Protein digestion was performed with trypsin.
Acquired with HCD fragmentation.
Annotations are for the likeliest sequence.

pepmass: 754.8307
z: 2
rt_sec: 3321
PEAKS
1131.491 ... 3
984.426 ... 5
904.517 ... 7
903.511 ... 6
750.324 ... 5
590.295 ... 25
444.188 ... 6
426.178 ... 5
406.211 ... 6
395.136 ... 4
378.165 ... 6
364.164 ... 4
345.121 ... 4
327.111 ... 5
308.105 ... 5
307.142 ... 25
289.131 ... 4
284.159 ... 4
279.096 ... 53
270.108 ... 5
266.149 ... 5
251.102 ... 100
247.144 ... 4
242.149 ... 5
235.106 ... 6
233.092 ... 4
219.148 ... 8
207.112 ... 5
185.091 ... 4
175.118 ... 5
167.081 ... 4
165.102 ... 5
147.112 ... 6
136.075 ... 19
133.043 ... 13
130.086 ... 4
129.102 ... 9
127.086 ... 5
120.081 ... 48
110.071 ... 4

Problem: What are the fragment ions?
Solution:
147.112,y(1)+ +K
307.142,y(2)+ +C(cam)
406.211,y(3)+ +V
590.295,y(5)+ +PS
750.324,y(6)+ +C(cam)
984.426,y(8)+ +SF
1131.491,y(9)+ +F
279.096,b(2)+ +DY
378.165,b(3)+ +V
129.102,y(1)-H2O+
130.086,y(1)-NH3+
289.131,y(2)-H2O+
251.102,a(2)+
167.081,int PS-H2O
185.091,int PS
207.112,int FS-CO
219.148,int VF-CO
235.106,int FS
247.144,int VF
266.149,int PSV-H2O
284.159,int PSV
308.105,int FC(cam)
327.111,int C(cam)PS-H2O
345.121,int C(cam)PS
395.136,int SFC(cam)
444.188,int C(cam)PSV
120.081,imm F
133.043,imm C(cam)
136.075,imm Y

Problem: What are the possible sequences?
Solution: DYVFSFC(cam)PSVC(cam)K
P(correct): 99%

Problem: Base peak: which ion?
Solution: At m/z 251.102 the ion is a(2)+, which denotes the first 2 residues (DY), charge 1+, minus CO.

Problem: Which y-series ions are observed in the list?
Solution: y1, y2, y3, y5, y6, y8 and y9.

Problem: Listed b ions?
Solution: b2 and b3.